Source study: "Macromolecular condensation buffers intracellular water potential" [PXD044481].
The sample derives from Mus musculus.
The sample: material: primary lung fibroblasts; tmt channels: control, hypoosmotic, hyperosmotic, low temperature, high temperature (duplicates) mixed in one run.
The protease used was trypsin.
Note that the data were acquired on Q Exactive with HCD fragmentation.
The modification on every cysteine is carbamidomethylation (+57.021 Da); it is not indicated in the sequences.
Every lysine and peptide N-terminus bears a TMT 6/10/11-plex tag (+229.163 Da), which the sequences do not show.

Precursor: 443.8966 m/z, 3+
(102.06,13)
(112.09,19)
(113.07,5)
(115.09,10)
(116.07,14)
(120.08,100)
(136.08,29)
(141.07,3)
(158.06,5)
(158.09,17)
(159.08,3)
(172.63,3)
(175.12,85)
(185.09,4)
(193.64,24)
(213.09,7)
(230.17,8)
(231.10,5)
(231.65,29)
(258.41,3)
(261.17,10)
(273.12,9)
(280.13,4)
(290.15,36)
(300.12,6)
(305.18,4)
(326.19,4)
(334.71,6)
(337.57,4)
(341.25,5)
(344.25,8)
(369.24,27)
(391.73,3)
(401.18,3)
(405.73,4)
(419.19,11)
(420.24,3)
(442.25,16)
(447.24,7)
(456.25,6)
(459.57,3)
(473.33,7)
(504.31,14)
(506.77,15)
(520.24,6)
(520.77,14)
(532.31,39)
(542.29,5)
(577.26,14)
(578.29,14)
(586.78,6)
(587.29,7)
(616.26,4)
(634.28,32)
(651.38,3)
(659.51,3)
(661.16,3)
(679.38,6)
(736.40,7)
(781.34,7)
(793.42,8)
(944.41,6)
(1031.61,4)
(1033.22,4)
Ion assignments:
175.12 y1+
290.15 y2+
419.19 y3+
520.24 y4+
577.26 y5+
634.28 y6+
781.34 y7+
944.41 y8+
193.64 b1++
405.73 b5++
456.25 b6++
520.77 b7++
578.29 b8++
158.09 y1-NH3+
273.12 y2-NH3+
401.18 y3-H2O+
280.13 y5-H2O++
616.26 y6-H2O+
532.31 b2-NH3+
679.38 b3-NH3+
736.40 b4-NH3+
793.42 b5-NH3+
447.24 b6-H2O++
141.07 int(GT-H2O)
159.08 int(GT)
213.09 int(TE-H2O)
231.10 int(TE)
102.06 imm. E
112.09 imm. R-NH3
120.08 imm. F
136.08 imm. Y
230.17 intact tag
Putative peptide: RYFGGTEDR (confidence 99%)
Molecular formula: C55[13C]4H89N16[15N]O18
Calculated mass: 1328.6676 Da
Error: +0.3 ppm
Explained intensity: 69%
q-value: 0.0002
Protein match: Fascin (Fscn1, Q61553)
Residues: 110-118
Order not shown by the fragments: none